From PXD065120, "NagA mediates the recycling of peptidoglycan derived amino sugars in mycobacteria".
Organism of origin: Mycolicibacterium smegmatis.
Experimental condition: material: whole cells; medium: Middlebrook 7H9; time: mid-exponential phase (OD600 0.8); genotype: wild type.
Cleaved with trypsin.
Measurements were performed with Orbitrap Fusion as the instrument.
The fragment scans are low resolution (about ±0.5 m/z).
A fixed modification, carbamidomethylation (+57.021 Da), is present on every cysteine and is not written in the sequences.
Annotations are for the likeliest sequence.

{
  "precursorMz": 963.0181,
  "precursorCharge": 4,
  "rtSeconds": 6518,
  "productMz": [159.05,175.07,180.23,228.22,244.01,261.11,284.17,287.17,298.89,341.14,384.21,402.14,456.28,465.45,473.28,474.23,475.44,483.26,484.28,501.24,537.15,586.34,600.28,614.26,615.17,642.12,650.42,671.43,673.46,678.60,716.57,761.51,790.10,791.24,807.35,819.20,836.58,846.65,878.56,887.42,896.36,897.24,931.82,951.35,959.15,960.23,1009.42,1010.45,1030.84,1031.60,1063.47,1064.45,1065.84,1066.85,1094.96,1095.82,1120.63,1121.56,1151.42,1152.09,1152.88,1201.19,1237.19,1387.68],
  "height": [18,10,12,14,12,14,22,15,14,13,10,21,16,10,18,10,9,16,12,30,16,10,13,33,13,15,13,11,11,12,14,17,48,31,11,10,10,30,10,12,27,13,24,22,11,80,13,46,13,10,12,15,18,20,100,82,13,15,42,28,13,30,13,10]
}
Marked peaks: b2 at 159.05 | y2 at 284.17 | b3 at 287.17 | b4 at 402.14 | b5-H2O at 483.26 | b5 at 501.24 | a6 at 586.34 | b6 at 614.26 | b6 isotope at 615.17 | y15++ or b7 at 761.51 | y16++ at 790.10 | y17++ at 846.65 | y20++ at 960.23 | y21++ at 1009.42 | y23++ at 1094.96 | y24++ at 1151.42
Proposed sequence: SAQDVIFTSGATEAAVLGLVGAVLGASGRPNVVVGATEHK (0.90)
Modifications: none
Chemical formula: C168H278N48O55
Monoisotopic mass: 3848.0432 Da
Mass error: +0.0 ppm
Bond coverage: 12 of 39
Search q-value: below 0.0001
Observed mass: 3848.043 Da